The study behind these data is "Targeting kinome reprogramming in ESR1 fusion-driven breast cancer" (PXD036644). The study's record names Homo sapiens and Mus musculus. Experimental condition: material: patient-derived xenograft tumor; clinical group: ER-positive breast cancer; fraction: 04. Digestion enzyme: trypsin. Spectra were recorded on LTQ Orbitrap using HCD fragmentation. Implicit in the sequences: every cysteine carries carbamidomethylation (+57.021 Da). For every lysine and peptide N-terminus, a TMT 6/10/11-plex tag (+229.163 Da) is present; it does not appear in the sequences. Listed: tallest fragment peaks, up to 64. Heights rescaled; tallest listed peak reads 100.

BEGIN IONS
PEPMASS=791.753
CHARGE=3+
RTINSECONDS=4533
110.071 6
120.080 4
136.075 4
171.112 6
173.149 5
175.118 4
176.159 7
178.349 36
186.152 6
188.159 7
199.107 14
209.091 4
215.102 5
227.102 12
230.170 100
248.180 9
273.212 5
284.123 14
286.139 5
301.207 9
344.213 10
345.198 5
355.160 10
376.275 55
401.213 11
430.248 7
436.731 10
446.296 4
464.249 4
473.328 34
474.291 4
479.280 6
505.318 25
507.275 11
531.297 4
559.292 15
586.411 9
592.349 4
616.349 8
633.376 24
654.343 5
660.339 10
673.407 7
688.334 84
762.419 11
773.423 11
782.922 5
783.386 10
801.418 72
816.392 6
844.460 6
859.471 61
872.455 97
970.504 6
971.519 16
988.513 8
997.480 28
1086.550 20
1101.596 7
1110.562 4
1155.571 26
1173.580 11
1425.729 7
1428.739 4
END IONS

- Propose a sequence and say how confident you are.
  - AEEELAVDSVLEPEQEK (very strong, 99%)

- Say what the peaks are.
  376.275: y(1), 505.318: y(2), 633.376: y(3), 762.419: y(4), 859.471: y(5), 988.513: y(6), 1101.596: y(7), 301.207: b(1), 430.248: b(2), 559.292: b(3), 688.334: b(4), 801.418: b(5), 872.455: b(6), 971.519: b(7), 1086.550: b(8), 1173.580: b(9), 616.349: y(3)-NH3, 970.504: y(6)-H2O, 1155.571: b(9)-H2O, 273.212: a(1), 531.297: a(3), 660.339: a(4), 773.423: a(5), 844.460: a(6), 171.112: internal-AV, 199.107: internal-EP-CO, 209.091: internal-EP-H2O, 215.102: internal-VD, 227.102: internal-EP, 286.139: internal-AVD, 355.160: internal-PEQ, 230.170: cleaved tag

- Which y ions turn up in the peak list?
  y1, y2, y3, y4, y5, y6 and y7.

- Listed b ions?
  b1, b2, b3, b4, b5, b6, b7, b8 and b9.

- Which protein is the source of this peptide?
  Eukaryotic translation initiation factor 4 gamma 3 (Eif4g3, Q80XI3, Mus musculus), residues 526 to 542.